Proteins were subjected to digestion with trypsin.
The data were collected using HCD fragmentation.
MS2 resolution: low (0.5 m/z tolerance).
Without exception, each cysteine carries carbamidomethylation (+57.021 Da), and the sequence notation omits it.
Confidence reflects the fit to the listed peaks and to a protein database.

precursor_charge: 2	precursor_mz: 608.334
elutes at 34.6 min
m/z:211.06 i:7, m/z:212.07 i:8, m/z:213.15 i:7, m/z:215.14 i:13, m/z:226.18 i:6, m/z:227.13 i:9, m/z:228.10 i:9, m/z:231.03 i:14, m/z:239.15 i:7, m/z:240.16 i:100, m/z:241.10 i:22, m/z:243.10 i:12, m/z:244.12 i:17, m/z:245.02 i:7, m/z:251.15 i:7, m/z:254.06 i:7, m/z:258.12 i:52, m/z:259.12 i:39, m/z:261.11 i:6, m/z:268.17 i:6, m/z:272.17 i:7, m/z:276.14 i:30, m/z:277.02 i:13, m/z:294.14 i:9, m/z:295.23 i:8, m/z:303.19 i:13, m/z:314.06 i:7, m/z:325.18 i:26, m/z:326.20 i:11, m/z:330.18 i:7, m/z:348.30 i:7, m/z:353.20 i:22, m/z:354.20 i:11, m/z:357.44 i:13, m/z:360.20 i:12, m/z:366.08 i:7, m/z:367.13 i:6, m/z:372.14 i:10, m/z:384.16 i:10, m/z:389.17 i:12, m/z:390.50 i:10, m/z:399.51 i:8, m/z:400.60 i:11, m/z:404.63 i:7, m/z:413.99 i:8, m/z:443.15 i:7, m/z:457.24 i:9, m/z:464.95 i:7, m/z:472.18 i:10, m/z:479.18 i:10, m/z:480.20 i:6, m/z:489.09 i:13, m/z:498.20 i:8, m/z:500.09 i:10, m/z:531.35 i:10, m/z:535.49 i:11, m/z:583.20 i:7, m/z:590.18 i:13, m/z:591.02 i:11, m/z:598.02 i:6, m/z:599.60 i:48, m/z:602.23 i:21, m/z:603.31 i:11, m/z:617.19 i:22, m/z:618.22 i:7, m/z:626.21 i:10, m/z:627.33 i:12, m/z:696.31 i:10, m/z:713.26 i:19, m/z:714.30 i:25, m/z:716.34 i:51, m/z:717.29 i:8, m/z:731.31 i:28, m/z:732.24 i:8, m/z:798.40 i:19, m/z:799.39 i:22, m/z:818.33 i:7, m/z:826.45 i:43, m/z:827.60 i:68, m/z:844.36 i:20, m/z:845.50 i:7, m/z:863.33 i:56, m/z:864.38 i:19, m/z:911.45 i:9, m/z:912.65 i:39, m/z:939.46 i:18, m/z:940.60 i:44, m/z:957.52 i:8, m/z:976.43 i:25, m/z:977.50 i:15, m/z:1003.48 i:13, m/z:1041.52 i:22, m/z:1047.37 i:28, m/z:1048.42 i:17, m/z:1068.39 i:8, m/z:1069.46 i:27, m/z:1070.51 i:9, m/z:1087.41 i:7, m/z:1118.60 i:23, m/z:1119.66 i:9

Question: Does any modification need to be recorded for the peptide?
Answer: No modifications to list.

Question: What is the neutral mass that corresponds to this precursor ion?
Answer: Mass (neutral) 1214.653 Da, computed as (m/z − 1.00728) × 2.

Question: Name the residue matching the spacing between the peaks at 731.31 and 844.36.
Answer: Measured gap 113.05 versus residue mass 113.08: a match to leucine or isoleucine (L/I).

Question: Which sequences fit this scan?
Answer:
1. EELLEAIDRK (confidence 99%)

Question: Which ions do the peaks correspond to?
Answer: 231.03: a2, 303.19: y2, 372.14: b3, 457.24: a4, 479.18: y8++, 531.35: y4, 599.60: precursor-H2O++, 602.23: y5, 603.31: y5 isotope, 714.30: y6-NH3, 731.31: y6, 732.24: y6 isotope, 798.40: b7, 844.36: y7, 845.50: y7 isotope, 939.46: y8-H2O, 957.52: y8, 1068.39: y9-H2O, 1069.46: b9, 1070.51: b9 isotope